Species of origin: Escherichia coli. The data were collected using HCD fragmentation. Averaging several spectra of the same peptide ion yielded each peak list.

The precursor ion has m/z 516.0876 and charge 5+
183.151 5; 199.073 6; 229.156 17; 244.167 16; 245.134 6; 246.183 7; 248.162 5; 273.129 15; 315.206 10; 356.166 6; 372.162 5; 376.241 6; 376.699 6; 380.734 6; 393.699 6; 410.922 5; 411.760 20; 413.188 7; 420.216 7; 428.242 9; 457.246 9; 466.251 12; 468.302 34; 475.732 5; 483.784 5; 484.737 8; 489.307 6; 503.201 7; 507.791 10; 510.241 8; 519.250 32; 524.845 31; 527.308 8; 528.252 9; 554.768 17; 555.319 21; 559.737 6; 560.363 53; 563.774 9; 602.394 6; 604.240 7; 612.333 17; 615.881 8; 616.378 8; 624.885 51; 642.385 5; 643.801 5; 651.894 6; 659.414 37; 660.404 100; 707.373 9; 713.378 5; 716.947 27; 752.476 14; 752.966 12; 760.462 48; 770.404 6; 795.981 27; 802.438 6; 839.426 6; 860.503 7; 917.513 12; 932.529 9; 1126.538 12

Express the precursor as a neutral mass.
In daltons, 2575.402, from (m/z − 1.00728) × 5.

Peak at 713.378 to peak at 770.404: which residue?
The observed gap, 57.026, agrees with the residue mass of glycine (G), 57.021.

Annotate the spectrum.
y6++ (376.241), y7++ +A (411.760), y8++ +L (468.302), y9++ +L (524.845), y10++ +A (560.363), y11++ +E (624.885), y12++ +A (660.404), y13++ +I (716.947), y15++ +SA (795.981), y16++ +E (860.503), y18++ +GS (932.529), b6 (612.333), b7 +T (713.378), b8 +G (770.404), y11-H2O++ (615.881), y11-NH3++ (616.378), y12-NH3++ (651.894), b8-H2O++ (376.699), b9-H2O (839.426), b9-H2O++ (420.216), b10-H2O++ (484.737), b11-H2O++ (528.252), b12-H2O (1126.538), b12-H2O++ (563.774)

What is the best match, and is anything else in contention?
1. RPMAVGTGSESAIAEALLAHLGLRR, confident

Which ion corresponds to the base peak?
Ion: y12++. m/z: 660.404. Corresponds to the last 12 residues (AEALLAHLGLRR), charge 2+.

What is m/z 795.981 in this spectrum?
For m/z 795.981, the assignment is y15++: the last 15 residues (SAIAEALLAHLGLRR), charge 2+.

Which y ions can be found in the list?
y6, y7, y8, y9, y10, y11, y12, y13, y15, y16 and y18.

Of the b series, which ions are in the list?
b6, b7 and b8.